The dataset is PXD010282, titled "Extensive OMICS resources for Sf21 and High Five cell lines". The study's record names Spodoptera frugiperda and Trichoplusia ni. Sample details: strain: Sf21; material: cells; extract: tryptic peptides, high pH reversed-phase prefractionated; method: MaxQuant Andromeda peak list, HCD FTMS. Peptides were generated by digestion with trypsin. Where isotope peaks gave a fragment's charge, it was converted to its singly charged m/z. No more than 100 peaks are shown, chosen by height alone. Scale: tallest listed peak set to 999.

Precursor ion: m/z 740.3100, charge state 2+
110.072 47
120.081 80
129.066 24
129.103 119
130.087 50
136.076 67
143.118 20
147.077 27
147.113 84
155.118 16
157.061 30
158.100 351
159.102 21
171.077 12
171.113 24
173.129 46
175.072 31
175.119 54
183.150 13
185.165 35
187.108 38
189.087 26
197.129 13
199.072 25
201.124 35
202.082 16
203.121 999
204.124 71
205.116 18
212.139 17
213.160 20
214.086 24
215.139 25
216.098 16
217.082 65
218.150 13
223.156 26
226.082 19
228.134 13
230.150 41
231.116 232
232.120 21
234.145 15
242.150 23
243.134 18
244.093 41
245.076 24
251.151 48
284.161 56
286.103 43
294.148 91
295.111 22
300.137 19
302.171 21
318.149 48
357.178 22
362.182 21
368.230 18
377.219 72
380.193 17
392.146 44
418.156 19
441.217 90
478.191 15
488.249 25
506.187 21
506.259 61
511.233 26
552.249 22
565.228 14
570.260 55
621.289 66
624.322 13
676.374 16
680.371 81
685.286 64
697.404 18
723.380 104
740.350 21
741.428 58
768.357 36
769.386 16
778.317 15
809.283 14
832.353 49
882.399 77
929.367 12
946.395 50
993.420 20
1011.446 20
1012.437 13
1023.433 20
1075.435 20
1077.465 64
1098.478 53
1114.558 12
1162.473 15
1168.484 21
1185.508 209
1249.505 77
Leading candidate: MVSSENFDEFM(+15.99)K (99%)
Modified residues: oxidation on M11
Molecular formula: C63H94N14O23S2
Calculated mass: 1478.6058 Da
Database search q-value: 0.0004
Source protein: Fatty acid-binding protein, muscle (LOC118274906, A0A9R0DTL1)
Residues: 10-21
Precursor neutral mass: 1478.605 Da
Fragment assignments: 147.113 -> y(1); 294.148 -> y(2); 441.217 -> y(3); 570.260 -> y(4); 685.286 -> y(5); 832.353 -> y(6); 946.395 -> y(7); 1075.435 -> y(8); 1162.473 -> y(9); 1249.505 -> y(10); 231.116 -> b(2); 318.149 -> b(3); 129.103 -> y(1)-18; 130.087 -> y(1)-17; 230.150 -> y(2)-64; 377.219 -> y(3)-64; 506.259 -> y(4)-64; 552.249 -> y(4)-18; 621.289 -> y(5)-64; 768.357 -> y(6)-64; 882.399 -> y(7)-64; 929.367 -> y(7)-17; 1011.446 -> y(8)-64; 1098.478 -> y(9)-64; 1185.508 -> y(10)-64; 300.137 -> b(3)-18; 203.121 -> a(2); 147.077 -> internal SS-28; 157.061 -> internal SS-18; 175.072 -> internal SS; 187.108 -> internal VS; 189.087 -> internal SE-28; 199.072 -> internal SE-18; 216.098 -> internal EN-28; 217.082 -> internal SE; 226.082 -> internal EN-18; 244.093 -> internal EN; 245.076 -> internal DE; 295.111 -> internal FM(+15.99); 392.146 -> internal FDE; 418.156 -> internal SSEN; 478.191 -> internal SENF; 506.187 -> internal ENFD; 120.081 -> imm(F); 204.124 -> a(2) M+1; 232.120 -> b(2) M+1